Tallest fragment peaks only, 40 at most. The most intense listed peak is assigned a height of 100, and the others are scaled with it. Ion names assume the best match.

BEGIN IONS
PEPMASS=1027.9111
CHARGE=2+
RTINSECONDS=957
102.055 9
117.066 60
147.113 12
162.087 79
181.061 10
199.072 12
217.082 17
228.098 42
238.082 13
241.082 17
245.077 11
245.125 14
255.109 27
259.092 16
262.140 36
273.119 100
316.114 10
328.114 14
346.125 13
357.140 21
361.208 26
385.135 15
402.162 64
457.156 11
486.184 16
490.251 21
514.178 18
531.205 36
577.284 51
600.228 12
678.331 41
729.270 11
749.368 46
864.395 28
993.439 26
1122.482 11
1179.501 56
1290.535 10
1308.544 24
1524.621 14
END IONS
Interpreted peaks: 147.113 y1, 262.140 y2, 361.208 y3, 490.251 y4, 577.284 y5, 678.331 y6, 749.368 y7, 864.395 y8, 993.439 y9, 1122.482 y10, 1179.501 y11, 1308.544 y12, 1524.621 y14, 273.119 b2, 402.162 b3, 531.205 b4, 1290.535 y12-H2O, 255.109 b2-H2O, 385.135 b3-NH3, 514.178 b4-NH3, 600.228 b5-H2O, 729.270 b6-H2O, 117.066 a1, 245.125 a2, 199.072 int(ES-H2O), 217.082 int(ES), 241.082 int(EE-H2O), 245.077 int(ED), 259.092 int(EE), 316.114 int(EEG), 328.114 int(EES-H2O), 346.125 int(EES), 102.055 imm E
ID: (cam)-SQEESEEGEEDATSEVDK (0.70)
Observed mass: 2053.808 Da

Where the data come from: Species of origin: Homo sapiens. Experimental condition: strain: SH-SY5Y; material: conditioned culture medium (secretome); genotype: wild type; medium: serum-free RPMI. Protein cleavage by trypsin. Recorded with HCD fragmentation (instrument: Orbitrap Fusion).